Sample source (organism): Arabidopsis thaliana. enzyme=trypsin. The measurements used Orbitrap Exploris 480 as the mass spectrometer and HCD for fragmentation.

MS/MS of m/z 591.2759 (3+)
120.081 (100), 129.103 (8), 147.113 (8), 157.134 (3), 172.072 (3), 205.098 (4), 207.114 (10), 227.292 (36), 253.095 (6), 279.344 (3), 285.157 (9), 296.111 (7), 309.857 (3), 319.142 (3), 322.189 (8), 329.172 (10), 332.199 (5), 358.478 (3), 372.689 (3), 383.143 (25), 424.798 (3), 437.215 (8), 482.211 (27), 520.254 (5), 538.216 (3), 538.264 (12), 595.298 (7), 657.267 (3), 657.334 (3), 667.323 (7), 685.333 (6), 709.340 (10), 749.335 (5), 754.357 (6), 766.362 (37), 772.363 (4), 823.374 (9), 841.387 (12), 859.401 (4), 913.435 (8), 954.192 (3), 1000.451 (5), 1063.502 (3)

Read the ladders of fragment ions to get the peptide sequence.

Precursor record: m/z 591.2759 | charge 3+ | neutral mass 1770.806 Da.

Starting from water plus a proton (19.018), the y series reads from the C-terminus:
y1 147.113: +128.095 = K
y2 296.111: +148.998 = C(+45.99)
y3 383.143: +87.032 = S
y4 482.211: +99.068 = V
y5 595.298: +113.087 = L/I
y6 709.340: +114.042 = N
y7 766.362: +57.022 = G
y8 913.435: +147.073 = F
Last y -> MH+ (whole peptide): 858.38 = unidentified residues

The b ions, taken from the N-terminus, build up from a proton (1.007):
b 322.189: +321.182 = unidentified residues
b 437.215: +115.026 = D
b 538.264: +101.049 = T
b 685.333: +147.069 = F
b 772.363: +87.030 = S
b 859.401: +87.038 = S

Sequence with mass gaps: [gap 321.182]DTFSSFGNLVSC(mmts)K. L is written for L/I.

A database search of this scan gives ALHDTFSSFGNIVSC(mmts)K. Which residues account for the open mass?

321.182 Da is ALH, whose residues add up to 321.180.
The peptide's calculated mass is 1770.807 Da.

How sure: confident
Identified fragments:
120.081  immonium F
129.103  y1-H2O
147.113  y1
157.134  a2
172.072  internal GN
205.098  internal FG
253.095  internal HD
285.157  internal GNI
296.111  y2
319.142  internal FGN
322.189  b3
383.143  y3
437.215  b4
482.211  y4
520.254  b5-H2O
538.264  b5
595.298  y5
657.334  a6
667.323  b6-H2O
685.333  b6
709.340  y6
749.335  y7-NH3
754.357  b7-H2O
766.362  y7
772.363  b7
841.387  b8-H2O
859.401  b8
913.435  y8